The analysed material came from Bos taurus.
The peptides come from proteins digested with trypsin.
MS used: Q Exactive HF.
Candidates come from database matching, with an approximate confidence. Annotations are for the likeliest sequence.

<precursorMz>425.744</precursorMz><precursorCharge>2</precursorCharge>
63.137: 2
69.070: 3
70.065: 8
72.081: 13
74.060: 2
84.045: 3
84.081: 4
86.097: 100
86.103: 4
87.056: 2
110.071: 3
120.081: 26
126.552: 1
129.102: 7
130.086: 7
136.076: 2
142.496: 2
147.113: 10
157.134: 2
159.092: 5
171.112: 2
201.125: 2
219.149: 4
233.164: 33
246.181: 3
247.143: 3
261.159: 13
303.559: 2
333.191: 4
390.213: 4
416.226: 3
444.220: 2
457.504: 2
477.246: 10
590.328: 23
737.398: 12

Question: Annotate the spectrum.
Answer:
m/z 147.113: y1 +K
m/z 333.191: y2 +W
m/z 390.213: y3 +G
m/z 477.246: y4 +S
m/z 590.328: y5 +L
m/z 737.398: y6 +F
m/z 261.159: b2 +IF
m/z 129.102: y1-H2O
m/z 130.086: y1-NH3
m/z 233.164: a2
m/z 201.125: int(LS)
m/z 444.220: int(LSGW)
m/z 84.081: imm(K-NH3)
m/z 86.097: imm(L/I)
m/z 120.081: imm(F)
m/z 159.092: imm(W)

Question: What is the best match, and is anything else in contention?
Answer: IFLSGWK 99%

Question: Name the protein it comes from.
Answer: Indoleamine 2,3-dioxygenase 2 (IDO2, E1BPE1), residues 236 to 242.

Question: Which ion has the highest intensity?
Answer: The ion imm(L/I) accounts for m/z 86.097: the immonium ion of leucine or isoleucine.